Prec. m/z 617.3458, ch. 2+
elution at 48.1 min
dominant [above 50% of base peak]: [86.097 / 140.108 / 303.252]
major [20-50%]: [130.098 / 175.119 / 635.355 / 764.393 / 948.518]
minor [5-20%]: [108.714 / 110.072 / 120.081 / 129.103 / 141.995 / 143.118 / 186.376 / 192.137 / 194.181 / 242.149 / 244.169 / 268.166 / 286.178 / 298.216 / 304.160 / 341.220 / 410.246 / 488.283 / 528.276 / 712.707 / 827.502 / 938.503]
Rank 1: ATLK[+56.0262]EFK[+56.0262]ER
Estimated probability: 90%
Modifications: propionylation on K4 and propionylation on K7; Formula: C56H92N14O17; Theoretical neutral mass: 1232.6765 Da; Error: +0.5 ppm; Explained intensity: 41%; Bond coverage: 6 of 8; Taxon: Homo sapiens
Labelled peaks: 175.12 [y1]; 304.16 [y2]; 488.28 [y3]; 635.36 [y4]; 764.39 [y5]; 948.52 [y6]; 286.18 [b3]; 268.17 [b3-H2O]; 86.10 [imm. L/I]; 120.08 [imm. F]

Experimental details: Derived from Homo sapiens. Digestion was done with trypsin. Fragmentation by HCD; spectra measured on Q Exactive HF.